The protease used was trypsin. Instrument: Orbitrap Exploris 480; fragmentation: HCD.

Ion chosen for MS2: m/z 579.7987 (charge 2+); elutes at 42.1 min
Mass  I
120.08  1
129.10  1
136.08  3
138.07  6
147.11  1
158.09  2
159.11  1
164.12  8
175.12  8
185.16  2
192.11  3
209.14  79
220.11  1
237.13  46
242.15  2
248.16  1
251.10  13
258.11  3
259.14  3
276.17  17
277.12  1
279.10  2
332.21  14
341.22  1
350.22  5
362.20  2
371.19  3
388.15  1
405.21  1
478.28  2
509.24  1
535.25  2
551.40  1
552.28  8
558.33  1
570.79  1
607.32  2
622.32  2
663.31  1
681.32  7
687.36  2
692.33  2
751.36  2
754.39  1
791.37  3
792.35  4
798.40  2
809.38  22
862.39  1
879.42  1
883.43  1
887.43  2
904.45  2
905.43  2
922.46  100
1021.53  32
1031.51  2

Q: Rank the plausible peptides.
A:
1) HVIQEFETR - 99%

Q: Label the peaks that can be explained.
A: imm F (120.08); y1-NH3 (158.09); y1 (175.12); a2 (209.14); b2 (237.13); internal IQ (242.15); internal QE (258.11); y2-NH3 (259.14); y2 (276.17); internal EF (277.12); b3-H2O (332.21); internal VIQ (341.22); b3 (350.22); internal IQE (371.19); y3 (405.21); b4 (478.28); y4-NH3 (535.25); y4 (552.28); prec-H2O++ (570.79); b5 (607.32); y5-H2O (663.31); y5 (681.32); b6 (754.39); y6-H2O (791.37); y6-NH3 (792.35); y6 (809.38); b7 (883.43); y7-H2O (904.45); y7-NH3 (905.43); y7 (922.46); y8 (1021.53)

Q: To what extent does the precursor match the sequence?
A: With a calculated m/z of 579.7987, the error comes to -0.1 ppm.

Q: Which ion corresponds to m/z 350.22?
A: Assignment for m/z 350.22: b3, i.e. the first 3 residues (HVI), charge 1+.

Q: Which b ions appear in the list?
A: b2, b3, b4, b5, b6 and b7.